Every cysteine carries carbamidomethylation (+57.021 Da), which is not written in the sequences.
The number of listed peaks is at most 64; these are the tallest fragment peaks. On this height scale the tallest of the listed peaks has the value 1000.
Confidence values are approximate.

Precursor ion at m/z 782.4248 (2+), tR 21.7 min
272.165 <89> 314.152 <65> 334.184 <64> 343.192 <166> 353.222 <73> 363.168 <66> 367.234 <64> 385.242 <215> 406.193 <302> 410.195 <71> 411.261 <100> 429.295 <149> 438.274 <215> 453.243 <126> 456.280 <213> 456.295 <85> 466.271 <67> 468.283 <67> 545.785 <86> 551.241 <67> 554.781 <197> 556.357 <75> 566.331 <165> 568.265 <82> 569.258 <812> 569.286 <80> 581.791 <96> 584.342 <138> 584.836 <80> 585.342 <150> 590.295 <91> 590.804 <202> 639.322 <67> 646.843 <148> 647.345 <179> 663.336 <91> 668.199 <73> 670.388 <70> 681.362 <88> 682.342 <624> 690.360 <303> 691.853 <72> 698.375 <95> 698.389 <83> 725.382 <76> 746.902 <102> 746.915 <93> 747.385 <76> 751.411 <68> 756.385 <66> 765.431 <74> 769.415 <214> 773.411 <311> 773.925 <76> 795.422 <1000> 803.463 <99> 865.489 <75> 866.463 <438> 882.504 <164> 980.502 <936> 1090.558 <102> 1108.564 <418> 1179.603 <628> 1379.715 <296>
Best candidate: ALSLAQNALLYN(+0.98)GSK
Estimated probability: 0.95
Other possibilities: none
Calculated monoisotopic mass: 1562.8304 Da
Matched intensity: 77%
Bond coverage: 11 of 14
Taxon: Pichia kluyveri
Precursor neutral mass: 1562.835 Da
Peak identities:
- 272.165: b3
- 367.234: b4-H2O
- 385.242: b4
- 406.193: y4
- 438.274: b5-H2O
- 456.280: b5
- 545.785: y10-H2O^2+
- 551.241: y5-H2O
- 554.781: y10^2+
- 566.331: b6-H2O
- 569.258: y5
- 581.791: y11-NH3^2+
- 584.342: b6
- 590.295: y11^2+
- 646.843: y12^2+
- 647.345: y12^2+ iso1
- 670.388: a7
- 681.362: b7-NH3
- 682.342: y6
- 690.360: y13^2+
- 698.389: b7
- 746.902: y14^2+
- 751.411: b8-H2O
- 769.415: b8
- 773.411: prec-H2O^2+
- 795.422: y7
- 865.489: b9-NH3
- 866.463: y8
- 882.504: b9
- 980.502: y9
- 1090.558: y10-H2O
- 1108.564: y10
- 1179.603: y11
- 1379.715: y13

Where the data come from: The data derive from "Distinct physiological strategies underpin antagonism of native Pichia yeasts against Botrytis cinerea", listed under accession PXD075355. Organisms in this study: Pichia kudriavzevii and Pichia kluyveri. The peptides result from digestion with trypsin. Instrument = timsTOF Pro.